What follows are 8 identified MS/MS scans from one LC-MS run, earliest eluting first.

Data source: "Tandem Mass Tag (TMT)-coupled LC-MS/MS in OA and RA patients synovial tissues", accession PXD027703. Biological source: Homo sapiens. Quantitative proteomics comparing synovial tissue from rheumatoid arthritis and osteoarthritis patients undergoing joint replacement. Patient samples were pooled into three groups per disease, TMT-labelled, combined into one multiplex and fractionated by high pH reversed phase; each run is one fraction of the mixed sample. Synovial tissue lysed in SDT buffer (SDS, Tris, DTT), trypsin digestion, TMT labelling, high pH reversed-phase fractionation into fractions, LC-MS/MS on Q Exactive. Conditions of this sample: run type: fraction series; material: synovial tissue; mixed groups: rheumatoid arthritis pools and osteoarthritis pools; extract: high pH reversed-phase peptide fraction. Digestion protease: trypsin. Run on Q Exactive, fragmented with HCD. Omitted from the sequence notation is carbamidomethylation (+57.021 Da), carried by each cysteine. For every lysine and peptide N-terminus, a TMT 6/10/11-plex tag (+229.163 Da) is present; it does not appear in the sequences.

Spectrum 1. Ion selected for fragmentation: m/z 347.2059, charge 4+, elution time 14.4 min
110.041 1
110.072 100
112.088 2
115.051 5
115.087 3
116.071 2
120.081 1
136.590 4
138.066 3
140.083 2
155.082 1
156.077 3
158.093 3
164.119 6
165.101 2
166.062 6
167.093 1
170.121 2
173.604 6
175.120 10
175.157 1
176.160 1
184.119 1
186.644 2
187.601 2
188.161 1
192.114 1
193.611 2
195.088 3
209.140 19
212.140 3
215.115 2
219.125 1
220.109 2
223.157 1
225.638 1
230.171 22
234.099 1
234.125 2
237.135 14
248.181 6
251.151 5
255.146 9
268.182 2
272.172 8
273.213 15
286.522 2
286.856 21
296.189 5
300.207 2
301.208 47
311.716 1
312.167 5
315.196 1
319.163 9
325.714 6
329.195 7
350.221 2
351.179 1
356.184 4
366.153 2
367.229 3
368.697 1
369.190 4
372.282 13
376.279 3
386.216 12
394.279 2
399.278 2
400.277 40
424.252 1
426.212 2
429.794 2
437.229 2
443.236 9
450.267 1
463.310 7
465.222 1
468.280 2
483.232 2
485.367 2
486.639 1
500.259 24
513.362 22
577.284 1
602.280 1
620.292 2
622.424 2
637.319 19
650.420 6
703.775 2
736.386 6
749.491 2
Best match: AVLHVHGGGGPR, almost certain, 99%
Modifications: only the fixed ones
Molecular formula: C58[13C]4H101N20[15N]O15
Precursor mass error: +3.9 ppm
Bond coverage: 11 of 11
Source protein: Basement membrane-specific heparan sulfate proteoglycan core protein (HSPG2, P98160)
Location: 1946-1957
Species: Homo sapiens
Matched peaks: 110.072 = imm(H); 301.208 = b1+; 400.277 = b2+; 500.259 = y6+; 230.171 = intact tag; 513.362 = b3+; 209.140 = HV-CO internal; 637.319 = y7+; 273.213 = a1+; 237.135 = HV internal; 372.282 = a2+; 386.216 = y4+; 175.120 = y1+; 443.236 = y5+; 255.146 = y2-NH3+; 319.163 = y7++; 272.172 = y2+; 329.195 = y3+; 736.386 = y8+; 650.420 = b4+; 325.714 = b4++; 296.189 = b6+++; 115.051 = GG internal; 251.151 = LH internal; 312.167 = y3-NH3+; 136.590 = y2++; 369.190 = y4-NH3+; 158.093 = y1-NH3+; 195.088 = HG internal; 112.088 = imm(R-NH3); 622.424 = a4+; 350.221 = VLH internal; 620.292 = y7-NH3+; 485.367 = a3+; 165.101 = y3++; 193.611 = y4++; 483.232 = y6-NH3+; 749.491 = b5+; 426.212 = y5-NH3+; 437.229 = y9++; 368.697 = y8++; 351.179 = VHGG internal; 223.157 = LH-CO internal; 167.093 = HG-CO internal; 315.196 = b7+++; 155.082 = GP internal

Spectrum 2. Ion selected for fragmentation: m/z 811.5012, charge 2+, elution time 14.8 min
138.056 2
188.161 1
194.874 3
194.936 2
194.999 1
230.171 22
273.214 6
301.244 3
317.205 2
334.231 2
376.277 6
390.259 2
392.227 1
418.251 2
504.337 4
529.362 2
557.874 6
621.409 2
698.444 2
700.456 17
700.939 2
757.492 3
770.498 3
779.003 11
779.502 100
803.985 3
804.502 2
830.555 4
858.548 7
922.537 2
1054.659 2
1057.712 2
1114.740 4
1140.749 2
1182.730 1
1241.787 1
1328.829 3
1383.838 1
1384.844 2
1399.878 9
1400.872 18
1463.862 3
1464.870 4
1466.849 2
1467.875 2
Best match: STM[Oxidation]KPVQK, highly likely, 90%
Modifications: oxidation on M3
Molecular formula: C63[13C]12H131N14[15N]3O19S
Precursor mass error: +2.3 ppm
Bond coverage: 6 of 7
Source protein: Endoplasmic reticulum chaperone BiP (HSPA5, P11021)
Location: 337-344
Species: Homo sapiens
Matched peaks: 779.502 = parent-CH4SO++; 230.171 = intact tag; 700.456 = y4+; 858.548 = b4-CH4SO+; 376.277 = y1+; 504.337 = y2+; 1057.712 = y5+; 529.362 = y5++; 418.251 = b2+; 317.205 = b1+; 390.259 = a2+; 1140.749 = y6-CH4SO+; 922.537 = b4+; 1182.730 = b7-CH4SO+

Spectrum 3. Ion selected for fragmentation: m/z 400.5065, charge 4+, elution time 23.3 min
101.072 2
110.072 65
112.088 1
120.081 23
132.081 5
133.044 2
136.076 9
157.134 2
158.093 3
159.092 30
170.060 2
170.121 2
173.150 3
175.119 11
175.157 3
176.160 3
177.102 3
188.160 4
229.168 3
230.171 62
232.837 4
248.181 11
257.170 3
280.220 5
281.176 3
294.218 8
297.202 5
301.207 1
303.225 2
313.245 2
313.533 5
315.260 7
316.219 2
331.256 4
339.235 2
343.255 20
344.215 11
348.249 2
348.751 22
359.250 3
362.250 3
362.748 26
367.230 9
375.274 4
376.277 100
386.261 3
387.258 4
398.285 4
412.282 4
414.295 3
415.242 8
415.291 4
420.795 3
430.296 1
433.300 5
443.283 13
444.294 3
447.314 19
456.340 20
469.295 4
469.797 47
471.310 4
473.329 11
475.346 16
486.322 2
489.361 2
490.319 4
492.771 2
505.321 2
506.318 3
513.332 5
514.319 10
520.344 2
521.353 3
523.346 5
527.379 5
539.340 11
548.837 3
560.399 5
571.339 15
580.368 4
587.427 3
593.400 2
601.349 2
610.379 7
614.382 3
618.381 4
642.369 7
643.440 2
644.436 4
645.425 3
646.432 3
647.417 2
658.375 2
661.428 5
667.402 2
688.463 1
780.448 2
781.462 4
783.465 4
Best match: KHVDWVK, almost certain, 98%
Modifications: only the fixed ones
Molecular formula: C67[13C]12H126N15[15N]3O16
Precursor mass error: +3.5 ppm
Bond coverage: 6 of 6
Source protein: Adenylyl cyclase-associated protein 1 (CAP1, Q01518)
Location: 178-184
Species: Homo sapiens
Matched peaks: 376.277 = y1+; 110.072 = imm(H); 230.171 = intact tag; 469.797 = b4++; 159.092 = imm(W); 362.748 = b2++; 475.346 = y2+; 294.218 = b1++; 661.428 = y3+; 313.533 = b4+++; 412.282 = b3++; 587.427 = b1+; 359.250 = y1-NH3+

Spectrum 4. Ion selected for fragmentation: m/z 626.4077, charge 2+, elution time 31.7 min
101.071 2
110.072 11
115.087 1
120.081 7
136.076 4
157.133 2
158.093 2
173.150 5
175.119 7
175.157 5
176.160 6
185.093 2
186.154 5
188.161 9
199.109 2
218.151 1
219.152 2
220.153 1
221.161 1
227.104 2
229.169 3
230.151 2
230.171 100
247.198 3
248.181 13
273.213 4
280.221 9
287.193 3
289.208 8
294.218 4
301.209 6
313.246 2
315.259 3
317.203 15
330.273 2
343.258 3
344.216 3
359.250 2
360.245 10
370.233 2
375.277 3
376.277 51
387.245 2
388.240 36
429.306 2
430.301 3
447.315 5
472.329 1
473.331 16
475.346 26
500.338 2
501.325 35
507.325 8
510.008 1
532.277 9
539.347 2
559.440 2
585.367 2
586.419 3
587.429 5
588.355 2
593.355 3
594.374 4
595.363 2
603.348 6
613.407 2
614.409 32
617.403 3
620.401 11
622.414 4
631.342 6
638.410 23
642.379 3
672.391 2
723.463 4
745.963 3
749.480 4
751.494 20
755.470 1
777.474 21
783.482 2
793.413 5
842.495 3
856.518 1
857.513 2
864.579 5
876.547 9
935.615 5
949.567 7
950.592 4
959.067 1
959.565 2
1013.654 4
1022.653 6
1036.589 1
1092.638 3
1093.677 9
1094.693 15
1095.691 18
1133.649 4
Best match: SAILYVK, almost certain, 99%
Modifications: only the fixed ones
Molecular formula: C54[13C]8H104N10[15N]2O14
Precursor mass error: +0.4 ppm
Bond coverage: 6 of 6
Source protein: Integrin alpha-V (ITGAV, P06756)
Location: 924-930
Species: Homo sapiens
Matched peaks: 230.171 = intact tag; 376.277 = y1+; 388.240 = b2+; 501.325 = b3+; 614.409 = b4+; 475.346 = y2+; 638.410 = y3+; 777.474 = b5+; 751.494 = y4+; 473.331 = a3+; 317.203 = b1+; 620.401 = y3-H2O+; 360.245 = a2+; 876.547 = b6+; 289.208 = a1+; 864.579 = y5+; 935.615 = y6+; 136.076 = imm(Y); 749.480 = a5+; 617.403 = parent-H2O++; 586.419 = a4+; 359.250 = y1-NH3+; 370.233 = b2-H2O+

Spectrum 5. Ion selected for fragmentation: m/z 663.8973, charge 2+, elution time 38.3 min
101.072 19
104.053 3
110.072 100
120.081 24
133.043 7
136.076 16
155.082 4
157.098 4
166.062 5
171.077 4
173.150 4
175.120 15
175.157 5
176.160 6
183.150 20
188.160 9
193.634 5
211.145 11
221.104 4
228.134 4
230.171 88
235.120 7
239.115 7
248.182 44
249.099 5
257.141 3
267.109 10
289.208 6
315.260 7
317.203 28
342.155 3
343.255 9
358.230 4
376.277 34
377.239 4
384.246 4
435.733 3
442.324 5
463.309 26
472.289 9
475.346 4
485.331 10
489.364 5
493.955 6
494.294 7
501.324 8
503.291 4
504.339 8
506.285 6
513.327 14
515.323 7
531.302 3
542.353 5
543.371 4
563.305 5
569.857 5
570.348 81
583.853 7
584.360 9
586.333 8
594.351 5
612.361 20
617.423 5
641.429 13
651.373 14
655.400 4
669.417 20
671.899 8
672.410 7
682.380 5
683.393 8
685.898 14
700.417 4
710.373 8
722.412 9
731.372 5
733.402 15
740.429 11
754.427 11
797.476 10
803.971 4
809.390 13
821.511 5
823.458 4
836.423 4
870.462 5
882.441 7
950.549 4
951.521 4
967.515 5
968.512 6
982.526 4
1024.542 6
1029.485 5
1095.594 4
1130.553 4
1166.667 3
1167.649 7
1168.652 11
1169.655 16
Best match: FEGFIQK, highly likely, 90%
Modifications: only the fixed ones
Molecular formula: C58[13C]8H101N11[15N]2O15
Precursor mass error: +3.9 ppm
Bond coverage: 6 of 6
Source protein: Mitochondrial 10-formyltetrahydrofolate dehydrogenase (ALDH1L2, Q3SY69)
Location: 405-411
Species: Homo sapiens
Matched peaks: 230.171 = intact tag; 376.277 = y1+; 120.081 = imm(F); 101.072 = imm(Q); 504.339 = y2+; 710.373 = b4+; 506.285 = b2+; 682.380 = a4+; 821.511 = y5+; 617.423 = y3+; 563.305 = b3+; 823.458 = b5+; 951.521 = b6+; 950.549 = y6+; 377.239 = b1+

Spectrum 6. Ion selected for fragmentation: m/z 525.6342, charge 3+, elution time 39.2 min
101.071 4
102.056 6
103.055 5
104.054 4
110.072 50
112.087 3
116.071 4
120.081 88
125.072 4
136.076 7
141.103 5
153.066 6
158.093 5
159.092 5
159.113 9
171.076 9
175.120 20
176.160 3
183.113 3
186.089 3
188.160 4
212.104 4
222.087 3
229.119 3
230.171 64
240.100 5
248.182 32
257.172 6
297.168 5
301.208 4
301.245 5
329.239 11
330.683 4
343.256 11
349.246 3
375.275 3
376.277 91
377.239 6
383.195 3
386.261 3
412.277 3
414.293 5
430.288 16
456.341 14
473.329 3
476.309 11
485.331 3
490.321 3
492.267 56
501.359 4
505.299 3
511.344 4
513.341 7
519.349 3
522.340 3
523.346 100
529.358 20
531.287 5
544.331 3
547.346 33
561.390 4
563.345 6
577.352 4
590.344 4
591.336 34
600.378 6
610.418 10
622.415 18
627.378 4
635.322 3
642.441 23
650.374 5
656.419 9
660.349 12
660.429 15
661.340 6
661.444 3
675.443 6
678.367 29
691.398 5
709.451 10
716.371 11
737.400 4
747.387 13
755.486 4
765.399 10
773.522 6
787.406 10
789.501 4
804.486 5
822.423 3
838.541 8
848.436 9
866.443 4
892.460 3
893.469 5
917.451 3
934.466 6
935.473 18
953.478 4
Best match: FDVSSTSVFK, almost certain, 99%
Modifications: only the fixed ones
Molecular formula: C67[13C]8H117N13[15N]2O21
Precursor mass error: +3.2 ppm
Bond coverage: 9 of 9
Source protein: Protein Niban 2 (NIBAN2, Q96TA1)
Location: 421-430
Species: Homo sapiens
Matched peaks: 523.346 = y2+; 376.277 = y1+; 120.081 = imm(F); 230.171 = intact tag; 492.267 = b2+; 591.336 = b3+; 678.367 = b4+; 935.473 = b7-H2O+; 622.415 = y3+; 747.387 = b5-H2O+; 709.451 = y4+; 765.399 = b5+; 848.436 = b6-H2O+; 377.239 = b1+; 563.345 = a3+; 650.374 = a4+; 737.400 = a5+; 866.443 = b6+; 953.478 = b7+; 349.246 = a1+

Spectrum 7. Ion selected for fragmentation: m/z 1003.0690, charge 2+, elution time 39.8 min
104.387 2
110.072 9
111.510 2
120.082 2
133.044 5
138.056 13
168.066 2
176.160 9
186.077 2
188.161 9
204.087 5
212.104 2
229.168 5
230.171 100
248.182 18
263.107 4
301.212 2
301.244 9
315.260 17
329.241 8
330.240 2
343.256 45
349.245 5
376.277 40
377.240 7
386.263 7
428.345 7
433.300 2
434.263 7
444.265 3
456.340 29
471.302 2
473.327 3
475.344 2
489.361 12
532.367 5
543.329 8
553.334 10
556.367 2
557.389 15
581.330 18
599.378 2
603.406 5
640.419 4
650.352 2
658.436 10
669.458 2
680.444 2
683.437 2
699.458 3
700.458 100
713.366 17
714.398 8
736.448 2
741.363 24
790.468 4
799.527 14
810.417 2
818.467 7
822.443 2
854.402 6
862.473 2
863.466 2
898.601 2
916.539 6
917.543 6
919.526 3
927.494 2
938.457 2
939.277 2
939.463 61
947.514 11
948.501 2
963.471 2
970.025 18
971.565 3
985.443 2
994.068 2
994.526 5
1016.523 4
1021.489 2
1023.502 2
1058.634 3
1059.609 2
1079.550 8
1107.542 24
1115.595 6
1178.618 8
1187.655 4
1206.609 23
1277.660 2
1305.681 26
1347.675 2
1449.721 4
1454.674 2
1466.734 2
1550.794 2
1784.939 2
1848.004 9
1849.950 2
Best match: LITTCECVVPNLK, almost certain, 99%
Modifications: only the fixed ones
Molecular formula: C82[13C]8H155N19[15N]2O25S2
Precursor mass error: +4.0 ppm
Bond coverage: 12 of 12
Source protein: Titin (TTN, Q8WZ42)
Location: 16687-16699
Species: Homo sapiens
Matched peaks: 230.171 = intact tag; 700.458 = y4+; 343.256 = b1+; 376.277 = y1+; 456.340 = b2+; 1305.681 = b9+; 1107.542 = b7+; 1206.609 = b8+; 315.260 = a1+; 557.389 = b3+; 799.527 = y5+; 489.361 = y2+; 947.514 = b6+; 658.436 = b4+; 1178.618 = a8+; 1079.550 = a7+; 428.345 = a2+; 818.467 = b5+; 133.044 = imm(C(cam)); 603.406 = y3+; 790.468 = a5+; 1058.634 = y7+; 212.104 = PN internal; 898.601 = y6+; 994.068 = parent-H2O++; 683.437 = y4-NH3+

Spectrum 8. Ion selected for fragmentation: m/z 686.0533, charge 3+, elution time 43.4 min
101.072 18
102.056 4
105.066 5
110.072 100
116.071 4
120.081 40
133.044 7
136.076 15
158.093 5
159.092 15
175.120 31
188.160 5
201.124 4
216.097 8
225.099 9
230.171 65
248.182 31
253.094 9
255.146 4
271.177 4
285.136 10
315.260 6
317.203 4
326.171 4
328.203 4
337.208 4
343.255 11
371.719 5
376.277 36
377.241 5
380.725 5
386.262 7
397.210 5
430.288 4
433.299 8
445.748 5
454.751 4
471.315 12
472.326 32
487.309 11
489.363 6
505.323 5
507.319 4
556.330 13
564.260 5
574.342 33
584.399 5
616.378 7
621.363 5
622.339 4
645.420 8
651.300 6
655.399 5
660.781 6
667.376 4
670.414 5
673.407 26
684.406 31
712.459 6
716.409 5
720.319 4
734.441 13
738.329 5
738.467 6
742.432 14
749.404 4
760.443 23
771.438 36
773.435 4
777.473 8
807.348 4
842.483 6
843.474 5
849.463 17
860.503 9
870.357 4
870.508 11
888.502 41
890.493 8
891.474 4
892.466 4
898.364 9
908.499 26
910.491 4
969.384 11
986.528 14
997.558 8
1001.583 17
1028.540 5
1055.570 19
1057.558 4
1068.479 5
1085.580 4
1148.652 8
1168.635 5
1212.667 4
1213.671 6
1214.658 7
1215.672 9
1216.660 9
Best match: GVTSVSQIFHSPDLAIR, almost certain, 99%
Modifications: only the fixed ones
Molecular formula: C89[13C]4H151N24[15N]O27
Precursor mass error: +3.2 ppm
Bond coverage: 13 of 16
Source protein: Plasma protease C1 inhibitor (SERPING1, P05155)
Location: 217-233
Species: Homo sapiens
Matched peaks: 110.072 = imm(H); 230.171 = intact tag; 888.502 = b7+; 120.081 = imm(F); 771.438 = y7+; 574.342 = b4+; 472.326 = y4+; 684.406 = y6+; 175.120 = y1+; 673.407 = b5+; 908.499 = y8+; 760.443 = b6+; 1055.570 = y9+; 101.072 = imm(Q); 1001.583 = b8+; 849.463 = b14++; 742.432 = b6-H2O+; 556.330 = b4-H2O+; 487.309 = b3+; 285.136 = FH internal; 860.503 = a7+; 225.099 = HS internal; 890.493 = y8-H2O+; 1148.652 = b9+; 216.097 = SQ internal; 386.262 = b2+; 397.210 = PDLA internal; 158.093 = y1-NH3+; 445.748 = y8-H2O++; 655.399 = b5-H2O+; 271.177 = y2-NH3+; 326.171 = PDL internal; 454.751 = y8++; 201.124 = VT internal; 667.376 = y6-NH3+; 891.474 = y8-NH3+